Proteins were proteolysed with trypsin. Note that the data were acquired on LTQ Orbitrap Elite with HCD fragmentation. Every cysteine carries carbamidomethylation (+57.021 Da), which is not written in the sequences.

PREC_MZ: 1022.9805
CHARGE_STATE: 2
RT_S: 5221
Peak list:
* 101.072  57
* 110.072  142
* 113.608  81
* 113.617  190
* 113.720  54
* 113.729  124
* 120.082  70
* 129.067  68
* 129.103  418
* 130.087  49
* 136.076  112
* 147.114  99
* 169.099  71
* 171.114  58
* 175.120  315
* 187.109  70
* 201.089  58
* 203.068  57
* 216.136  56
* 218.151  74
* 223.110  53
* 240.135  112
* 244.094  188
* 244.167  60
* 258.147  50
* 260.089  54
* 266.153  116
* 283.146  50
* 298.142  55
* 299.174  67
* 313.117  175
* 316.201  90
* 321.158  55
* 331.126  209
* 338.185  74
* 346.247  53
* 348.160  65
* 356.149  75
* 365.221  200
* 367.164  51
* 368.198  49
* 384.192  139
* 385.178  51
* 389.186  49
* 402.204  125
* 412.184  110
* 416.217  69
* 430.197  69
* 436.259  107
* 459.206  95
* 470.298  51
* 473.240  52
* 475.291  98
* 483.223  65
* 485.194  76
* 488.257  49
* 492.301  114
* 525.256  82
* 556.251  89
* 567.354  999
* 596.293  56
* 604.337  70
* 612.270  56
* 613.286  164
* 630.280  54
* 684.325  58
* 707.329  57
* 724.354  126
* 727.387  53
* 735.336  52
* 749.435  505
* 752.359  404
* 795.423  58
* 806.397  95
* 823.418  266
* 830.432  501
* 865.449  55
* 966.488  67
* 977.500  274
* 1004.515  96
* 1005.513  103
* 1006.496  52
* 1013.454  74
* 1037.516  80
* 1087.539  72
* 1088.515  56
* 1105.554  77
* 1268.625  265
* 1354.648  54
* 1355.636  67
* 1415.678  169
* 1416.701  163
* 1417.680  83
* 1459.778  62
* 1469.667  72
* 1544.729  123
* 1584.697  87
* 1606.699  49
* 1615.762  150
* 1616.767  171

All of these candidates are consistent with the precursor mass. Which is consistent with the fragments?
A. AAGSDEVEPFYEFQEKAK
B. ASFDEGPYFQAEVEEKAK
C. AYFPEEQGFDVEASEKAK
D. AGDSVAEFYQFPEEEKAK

D: AGDSVAEFYQFPEEEKAK.

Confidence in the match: very high, 99%
Annotation:
- a2, 101.072
- Imm-F, 120.082
- b2, 129.067
- y1-H2O, 129.103
- y1-NH3, 130.087
- Imm-Y, 136.076
- y1, 147.114
- y2, 218.151
- SVA-H2O internal, 240.135
- b3, 244.094
- SVA internal, 258.147
- GDS internal, 260.089
- b4-H2O, 313.117
- b4, 331.126
- y3, 346.247
- AEF internal, 348.160
- PEE internal, 356.149
- a5, 402.204
- b5-H2O, 412.184
- b5, 430.197
- y4, 475.291
- b6-H2O, 483.223
- PEEE internal, 485.194
- y5, 604.337
- b7-H2O, 612.270
- PEEEK internal, 613.286
- b7, 630.280
- PEEEKA internal, 684.325
- y7, 830.432
- y8, 977.500
- y9-H2O, 1087.539
- y9, 1105.554
- y10, 1268.625
- y12, 1544.729
- y13, 1615.762
- y13 M+1, 1616.767